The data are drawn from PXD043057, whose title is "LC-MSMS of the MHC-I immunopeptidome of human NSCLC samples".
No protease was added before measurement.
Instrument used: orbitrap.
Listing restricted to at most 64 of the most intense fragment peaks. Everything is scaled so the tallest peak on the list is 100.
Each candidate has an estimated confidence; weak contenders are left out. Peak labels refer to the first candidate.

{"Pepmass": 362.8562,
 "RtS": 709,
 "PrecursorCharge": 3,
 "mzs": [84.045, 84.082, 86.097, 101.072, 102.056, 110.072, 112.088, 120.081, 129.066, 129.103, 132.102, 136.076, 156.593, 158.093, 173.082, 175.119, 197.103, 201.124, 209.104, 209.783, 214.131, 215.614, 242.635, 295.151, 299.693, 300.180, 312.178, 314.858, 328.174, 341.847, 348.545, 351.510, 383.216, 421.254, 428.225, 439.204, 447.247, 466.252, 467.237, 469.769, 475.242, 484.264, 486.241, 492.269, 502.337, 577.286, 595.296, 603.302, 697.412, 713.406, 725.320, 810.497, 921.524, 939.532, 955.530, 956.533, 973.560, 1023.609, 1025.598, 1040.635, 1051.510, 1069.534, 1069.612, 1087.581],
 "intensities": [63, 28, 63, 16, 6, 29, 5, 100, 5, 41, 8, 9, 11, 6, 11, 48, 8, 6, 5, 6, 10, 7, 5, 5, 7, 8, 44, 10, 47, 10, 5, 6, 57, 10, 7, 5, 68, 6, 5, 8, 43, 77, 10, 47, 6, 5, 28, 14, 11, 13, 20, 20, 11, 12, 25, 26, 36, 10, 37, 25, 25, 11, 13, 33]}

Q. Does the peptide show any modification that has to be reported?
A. Nope.

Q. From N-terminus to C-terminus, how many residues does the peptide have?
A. The peptide has 9 residues.

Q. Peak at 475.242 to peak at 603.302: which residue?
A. The observed gap, 128.060, agrees with the residue mass of glutamine (Q), 128.059.

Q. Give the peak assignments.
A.
mz,ion
175.119,y_1
312.178,y_2
156.593,y_2++
383.216,y_3
484.264,y_4
242.635,y_4++
214.131,b_2
328.174,b_3
475.242,b_4
603.302,b_5
158.093,y_1-NH3
295.151,y_2-NH3
466.252,y_4-H2O
467.237,y_4-NH3
595.296,y_5-NH3
197.103,b_2-NH3
300.180,a_3
447.247,a_4
209.104,internal-AH
84.045,imm Q-NH3
101.072,imm Q
110.072,imm H
112.088,imm R-NH3
120.081,imm F

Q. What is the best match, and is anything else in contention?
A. GRNFQTAHR, 0.99